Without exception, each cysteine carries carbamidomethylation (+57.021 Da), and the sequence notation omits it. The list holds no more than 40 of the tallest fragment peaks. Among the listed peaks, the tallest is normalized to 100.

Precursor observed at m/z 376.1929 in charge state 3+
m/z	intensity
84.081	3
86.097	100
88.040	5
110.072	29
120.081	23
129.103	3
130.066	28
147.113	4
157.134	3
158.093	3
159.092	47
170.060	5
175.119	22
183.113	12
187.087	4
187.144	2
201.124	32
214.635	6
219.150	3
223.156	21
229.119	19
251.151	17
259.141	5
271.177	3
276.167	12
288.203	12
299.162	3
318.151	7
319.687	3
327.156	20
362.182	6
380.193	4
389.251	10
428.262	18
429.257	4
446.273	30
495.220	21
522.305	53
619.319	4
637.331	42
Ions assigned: 175.119 = y1 +R; 288.203 = y2 +L; 389.251 = y3 +T; 446.273 = y4 +G; 251.151 = b2 +HI; 380.193 = b3 +E; 495.220 = b4 +D; 158.093 = y1-NH3; 271.177 = y2-NH3; 428.262 = y4-H2O; 214.635 = y4-H2O²⁺; 362.182 = b3-H2O; 223.156 = a2; 86.097 = imm(L/I); 88.040 = imm(D); 110.072 = imm(H); 159.092 = imm(W)
Match: HIEDWGTLR - confident, 99%
Mods: none
Monoisotopic mass: 1125.5567 Da
Precursor error: +0.1 ppm
Bond coverage: 7 of 8
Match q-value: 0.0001
From protein: MipA/OmpV family protein (GPY51_02305, A0A6L9JMX4)
Residues: 119-127
Residues the ladder does not order: H1-I2

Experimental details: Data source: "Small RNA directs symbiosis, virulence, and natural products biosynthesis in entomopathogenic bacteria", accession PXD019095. Species sampled: Photorhabdus laumondii. Cleavage enzyme: trypsin. For these measurements the instrument was Q Exactive.